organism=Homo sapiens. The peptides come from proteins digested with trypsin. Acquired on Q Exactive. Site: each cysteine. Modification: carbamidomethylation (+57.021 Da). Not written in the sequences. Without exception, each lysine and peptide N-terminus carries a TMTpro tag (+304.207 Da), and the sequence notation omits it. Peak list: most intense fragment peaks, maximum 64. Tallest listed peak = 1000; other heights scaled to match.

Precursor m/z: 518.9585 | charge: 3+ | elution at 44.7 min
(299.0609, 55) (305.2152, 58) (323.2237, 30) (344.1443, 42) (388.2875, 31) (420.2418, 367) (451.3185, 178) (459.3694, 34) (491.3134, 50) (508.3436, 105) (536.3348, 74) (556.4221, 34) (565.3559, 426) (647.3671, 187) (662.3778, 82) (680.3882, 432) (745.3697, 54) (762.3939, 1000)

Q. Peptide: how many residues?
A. Peptide length = 9 residues.

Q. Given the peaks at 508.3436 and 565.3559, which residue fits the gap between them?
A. The gap equals 57.0123 and corresponds to glycine (G), which has a residue mass of 57.0215.

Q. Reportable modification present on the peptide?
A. No, there is none to report.

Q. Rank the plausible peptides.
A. DVQDLDGGK - 0.99

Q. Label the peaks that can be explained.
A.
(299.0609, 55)[?] (305.2152, 58)[intact tag] (323.2237, 30)[?] (344.1443, 42)[DLD internal] (388.2875, 31)[?] (420.2418, 367)[b1] (451.3185, 178)[y1] (459.3694, 34)[?] (491.3134, 50)[a2] (508.3436, 105)[y2] (536.3348, 74)[?] (556.4221, 34)[?] (565.3559, 426)[y3] (647.3671, 187)[b3] (662.3778, 82)[y4-H2O] (680.3882, 432)[y4] (745.3697, 54)[b4-NH3] (762.3939, 1000)[b4]

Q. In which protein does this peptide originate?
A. RUN and FYVE domain-containing protein 1 (RUFY1, Q96T51), residues 288 to 296.

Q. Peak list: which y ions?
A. y1, y2, y3 and y4.

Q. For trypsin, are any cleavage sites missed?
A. There are none.